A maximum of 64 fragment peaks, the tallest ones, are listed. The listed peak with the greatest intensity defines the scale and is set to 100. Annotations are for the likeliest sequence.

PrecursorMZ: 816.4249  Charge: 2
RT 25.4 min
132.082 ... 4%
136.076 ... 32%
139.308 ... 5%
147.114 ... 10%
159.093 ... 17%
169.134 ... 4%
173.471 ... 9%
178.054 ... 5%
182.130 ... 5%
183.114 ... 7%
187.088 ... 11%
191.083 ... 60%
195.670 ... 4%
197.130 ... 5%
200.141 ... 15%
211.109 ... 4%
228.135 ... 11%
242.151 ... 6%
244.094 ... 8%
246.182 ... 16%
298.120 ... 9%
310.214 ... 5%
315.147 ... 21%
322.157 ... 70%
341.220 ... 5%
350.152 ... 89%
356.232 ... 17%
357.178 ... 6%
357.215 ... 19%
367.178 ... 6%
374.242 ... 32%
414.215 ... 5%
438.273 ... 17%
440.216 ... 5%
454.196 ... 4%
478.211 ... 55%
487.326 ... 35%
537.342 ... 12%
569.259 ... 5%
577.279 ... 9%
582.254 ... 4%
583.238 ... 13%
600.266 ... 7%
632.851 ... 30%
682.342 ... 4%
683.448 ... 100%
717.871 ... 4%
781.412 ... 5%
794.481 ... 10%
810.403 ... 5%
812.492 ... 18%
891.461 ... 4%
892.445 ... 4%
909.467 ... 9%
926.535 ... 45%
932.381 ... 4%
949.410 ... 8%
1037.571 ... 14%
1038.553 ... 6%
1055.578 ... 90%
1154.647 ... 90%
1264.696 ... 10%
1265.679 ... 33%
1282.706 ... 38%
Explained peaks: imm(Y) 136.076 | y1 147.114 | imm(W) 159.093 | internal PV-CO 169.134 | internal PV 197.130 | internal QV-CO 200.141 | internal QV 228.135 | internal IQ 242.151 | internal EN 244.094 | y2 246.182 | internal PVI 310.214 | internal WQ 315.147 | a2 322.157 | internal VIQ 341.220 | b2 350.152 | y3-H2O 356.232 | internal QVE 357.178 | y3-NH3 357.215 | y3 374.242 | internal WQV 414.215 | internal PVIQ 438.273 | internal NEPV 440.216 | b3 478.211 | y4 487.326 | internal PVIQV 537.342 | b4 577.279 | y11-H2O++ 632.851 | y6 683.448 | y7-H2O 794.481 | y7 812.492 | y8 926.535 | b7-NH3 932.381 | b7 949.410 | y9-H2O 1037.571 | y9-NH3 1038.553 | y9 1055.578 | y10 1154.647 | y11-H2O 1264.696 | y11-NH3 1265.679 | y11 1282.706
Proposed sequence: YWQVENEPVIQVK (very high, 99%)
Modified residues: none
Molecular formula: C76H114N18O22
Theoretical neutral mass: 1630.8355 Da
Explained intensity: 84%
Bonds covered: 10 of 12
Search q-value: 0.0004
Precursor neutral mass: 1630.835 Da

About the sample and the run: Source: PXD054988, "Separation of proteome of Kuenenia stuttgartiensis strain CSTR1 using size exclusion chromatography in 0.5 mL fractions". Species of origin: Candidatus Kuenenia stuttgartensis. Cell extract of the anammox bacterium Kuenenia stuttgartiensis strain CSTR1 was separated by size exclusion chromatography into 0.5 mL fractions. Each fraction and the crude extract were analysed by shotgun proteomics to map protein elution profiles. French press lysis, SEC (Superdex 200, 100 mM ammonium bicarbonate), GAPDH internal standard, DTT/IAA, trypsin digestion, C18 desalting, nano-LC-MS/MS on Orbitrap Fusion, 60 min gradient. Experimental condition: run type: fraction series; strain: CSTR1; material: cell extract; extract: size exclusion fraction F18 (0.5 mL); fraction: F18. Proteins were cut into peptides with trypsin. The mass spectrometer used was Orbitrap Fusion, with HCD as the fragmentation method.